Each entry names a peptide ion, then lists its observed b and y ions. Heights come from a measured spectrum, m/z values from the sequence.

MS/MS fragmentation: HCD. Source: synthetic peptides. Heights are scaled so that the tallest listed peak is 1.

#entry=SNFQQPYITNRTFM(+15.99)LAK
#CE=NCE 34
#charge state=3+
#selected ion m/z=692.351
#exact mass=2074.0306
MZ I ion
147.113 0.283 y1
202.082 1.000 b2
218.150 0.207 y2
331.234 0.083 y3
349.151 0.341 b3
477.209 0.065 b4
478.269 0.026 y4
549.292 0.082 y9²⁺
605.268 0.038 b5
605.834 0.059 y10²⁺
675.333 0.020 b11²⁺
687.366 0.076 y11²⁺
735.892 0.699 y12²⁺
799.922 0.072 y13²⁺
863.951 0.031 y14²⁺
882.487 0.055 y7
929.451 0.023 b15²⁺
937.485 0.038 y15²⁺
994.507 0.020 y16²⁺
996.530 0.020 y8
1097.577 0.124 y9
1210.661 0.045 y10
1373.725 0.040 y11
1470.777 0.141 y12
$$$$

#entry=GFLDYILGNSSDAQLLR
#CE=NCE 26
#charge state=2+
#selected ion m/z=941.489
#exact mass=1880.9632
MZ I ion
175.119 0.083 y1
205.097 0.051 b2
288.203 0.054 y2
318.181 0.047 b3
401.287 0.066 y3
433.208 0.103 b4
529.346 0.041 y4
596.271 0.234 b5
600.383 0.061 y5
709.356 0.335 b6
715.410 0.025 y6
725.388 0.017 y13²⁺
802.442 0.106 y7
822.440 0.159 b7
839.444 0.014 y15²⁺
879.461 0.046 b8
889.474 0.171 y8
993.504 0.029 b9
1003.517 0.201 y9
1060.538 1.000 y10
1080.536 0.014 b10
1173.622 0.719 y11
1286.706 0.252 y12
1449.770 0.071 y13
1481.691 0.013 b14
1564.797 0.066 y14
$$$$

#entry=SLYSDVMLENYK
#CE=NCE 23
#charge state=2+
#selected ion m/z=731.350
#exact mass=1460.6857
MZ I ion
147.113 0.062 y1
201.123 0.598 b2
310.176 0.077 y2
364.187 0.320 b3
424.219 0.239 y3
451.219 0.087 b4
553.262 0.317 y4
566.246 0.130 b5
631.292 0.758 y10²⁺
665.314 0.161 b6
666.346 0.396 y5
687.834 0.060 y11²⁺
796.355 0.091 b7
797.386 0.784 y6
896.455 0.303 y7
909.439 0.058 b8
1011.482 0.464 y8
1038.481 0.039 b9
1098.514 1.000 y9
1152.524 0.015 b10
1261.577 0.892 y10
1315.588 0.022 b11
$$$$

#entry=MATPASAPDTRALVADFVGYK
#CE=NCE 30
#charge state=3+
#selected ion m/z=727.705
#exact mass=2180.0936
MZ I ion
147.113 0.096 y1
203.085 0.312 b2
304.133 0.237 b3
310.176 0.070 y2
367.198 0.183 y3
466.266 0.058 y4
613.334 0.122 y5
670.372 0.665 y12²⁺
727.886 0.060 y13²⁺
776.412 0.325 y14²⁺
784.891 0.022 b16²⁺
799.398 0.051 y7
811.930 0.153 y15²⁺
855.446 0.558 y16²⁺
890.965 0.466 y17²⁺
898.467 0.025 y8
939.491 1.000 y18²⁺
990.015 0.096 y19²⁺
1025.534 0.047 y20²⁺
1082.588 0.011 y10
1339.737 0.013 y12
1551.817 0.012 y14
1568.774 0.025 b16
$$$$

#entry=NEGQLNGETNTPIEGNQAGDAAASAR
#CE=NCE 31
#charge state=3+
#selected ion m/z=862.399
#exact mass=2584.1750
MZ I ion
175.119 0.173 y1
244.093 0.256 b2
246.156 0.079 y2
301.114 0.159 b3
333.188 0.203 y3
404.225 0.193 y4
429.173 0.192 b4
475.262 0.206 y5
542.257 0.082 b5
546.299 0.426 y6
656.300 0.063 b6
661.326 0.062 y7
714.347 0.307 y15²⁺
718.348 1.000 y8
789.385 0.958 y9
917.444 0.085 y10
1031.486 0.075 y11
1088.508 0.518 y12
1158.502 0.070 b11
1217.551 0.381 y13
1427.687 0.080 y15
$$$$

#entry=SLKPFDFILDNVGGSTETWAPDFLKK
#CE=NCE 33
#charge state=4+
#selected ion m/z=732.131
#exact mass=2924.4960
MZ I ion
147.113 0.117 y1
201.123 0.132 b2
275.208 0.164 y2
329.218 0.072 b3
344.687 0.038 b6²⁺
374.224 0.090 y6²⁺
388.292 0.090 y3
409.742 0.041 y7²⁺
418.221 0.081 b7²⁺
474.763 0.087 b8²⁺
502.782 0.031 y8²⁺
531.305 0.032 b9²⁺
535.360 0.164 y4
553.306 0.046 y9²⁺
573.340 0.037 b5
588.819 0.060 b10²⁺
617.827 0.027 y10²⁺
645.840 0.036 b11²⁺
650.387 0.047 y5
668.351 0.056 y11²⁺
688.366 0.373 b6
695.374 0.096 b12²⁺
711.867 0.054 y12²⁺
740.378 0.114 y13²⁺
747.440 0.967 y6
768.888 0.952 y14²⁺
818.477 0.678 y7
835.435 1.000 b7
875.444 0.168 y16²⁺
932.957 0.245 y17²⁺
948.519 0.571 b8
989.499 0.184 y18²⁺
1004.556 0.317 y8
1105.604 0.288 y9
1176.630 0.106 b10
1234.647 0.111 y10
1290.673 0.140 b11
1335.694 0.075 y11
1422.726 0.038 y12
1479.748 0.033 y13
1536.769 0.113 y14
$$$$

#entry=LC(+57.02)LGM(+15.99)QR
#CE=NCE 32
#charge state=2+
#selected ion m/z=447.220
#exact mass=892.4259
MZ I ion
175.119 0.129 y1
274.122 0.490 b2
303.178 0.061 y2
310.663 0.020 y5²⁺
390.678 0.148 y6²⁺
450.213 0.025 y3
507.234 0.798 y4
620.318 1.000 y5
780.349 0.391 y6
$$$$

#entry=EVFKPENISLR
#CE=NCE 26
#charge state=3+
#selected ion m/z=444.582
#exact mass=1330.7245
MZ I ion
144.605 0.002 y2²⁺
175.119 0.064 y1
188.121 0.020 y3²⁺
229.118 0.039 b2
244.663 0.038 y4²⁺
288.203 0.171 y2
301.685 0.006 y5²⁺
375.235 1.000 y3
414.732 0.264 y7²⁺
478.780 0.344 y8²⁺
488.319 0.182 y4
504.282 0.002 b4
552.314 0.358 y9²⁺
601.848 0.027 y10²⁺
602.362 0.119 y5
730.377 0.006 b6
731.405 0.024 y6
828.457 0.360 y7
844.420 0.016 b7
$$$$